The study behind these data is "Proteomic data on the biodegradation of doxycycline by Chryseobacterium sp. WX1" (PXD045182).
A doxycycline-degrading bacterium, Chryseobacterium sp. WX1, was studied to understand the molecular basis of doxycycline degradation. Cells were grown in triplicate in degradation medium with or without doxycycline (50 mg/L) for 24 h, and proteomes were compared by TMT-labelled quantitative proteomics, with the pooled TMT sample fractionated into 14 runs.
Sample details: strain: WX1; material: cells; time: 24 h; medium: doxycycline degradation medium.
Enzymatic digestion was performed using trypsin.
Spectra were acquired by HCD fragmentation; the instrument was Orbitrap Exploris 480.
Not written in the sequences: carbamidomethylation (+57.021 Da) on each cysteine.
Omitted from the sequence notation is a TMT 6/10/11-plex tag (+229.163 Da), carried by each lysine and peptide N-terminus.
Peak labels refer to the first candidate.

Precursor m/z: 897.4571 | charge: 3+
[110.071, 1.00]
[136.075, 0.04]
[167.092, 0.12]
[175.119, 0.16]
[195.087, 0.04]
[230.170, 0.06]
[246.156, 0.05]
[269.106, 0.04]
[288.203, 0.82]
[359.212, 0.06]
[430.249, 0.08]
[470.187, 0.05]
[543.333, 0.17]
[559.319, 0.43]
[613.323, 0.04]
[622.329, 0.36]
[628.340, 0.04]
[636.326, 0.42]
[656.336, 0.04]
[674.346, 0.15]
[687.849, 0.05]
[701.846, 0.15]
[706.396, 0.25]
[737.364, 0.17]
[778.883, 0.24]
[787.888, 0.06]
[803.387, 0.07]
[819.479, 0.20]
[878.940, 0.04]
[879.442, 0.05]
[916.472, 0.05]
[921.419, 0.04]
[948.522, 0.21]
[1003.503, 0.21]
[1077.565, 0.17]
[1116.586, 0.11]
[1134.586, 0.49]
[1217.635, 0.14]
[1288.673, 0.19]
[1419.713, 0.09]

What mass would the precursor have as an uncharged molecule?
2689.349 Da; that is (m/z − 1.00728) times 3.

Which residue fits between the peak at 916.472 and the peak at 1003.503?
The gap amounts to 87.031; the matching residue is serine (S) at residue mass 87.032.

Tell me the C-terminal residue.
The residue is arginine (R).

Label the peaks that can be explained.
110.071 immonium H
136.075 immonium Y
167.092 int(GH-CO)
175.119 y1+
195.087 int(GH)
230.170 tag ion
269.106 int(HM)
288.203 y2+
359.212 b1+
430.249 b2+
543.333 b3+
559.319 y5+
636.326 b9++
656.336 y6-H2O+
674.346 y6+
701.846 b10++
706.396 b4+
737.364 b11++
778.883 y14++
787.888 b12++
803.387 y7+
819.479 b5+
878.940 b14-H2O++
879.442 b14-H2O++ iso1
916.472 y8+
948.522 b6+
1003.503 y9+
1077.565 b7+
1116.586 y10+
1134.586 b8+
1217.635 y11+
1288.673 y12+
1419.713 y13+

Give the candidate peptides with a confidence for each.
EAIYLEEGHMATISLEN[+0.9840]GVDIR (99%)

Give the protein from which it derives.
Glutamine--fructose-6-phosphate aminotransferase [isomerizing] (glmS, A0A4U8VPR1, Chryseobacterium indologenes), residues 207 to 228; it is shared, with other genes numbering 1.

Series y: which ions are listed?
y1, y2, y5, y6, y7, y8, y9, y10, y11, y12, y13 and y14.

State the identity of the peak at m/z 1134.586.
The ion b8+ accounts for m/z 1134.586: the first 8 residues (EAIYLEEG), charge 1+.

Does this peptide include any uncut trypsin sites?
Missed cleavages: none.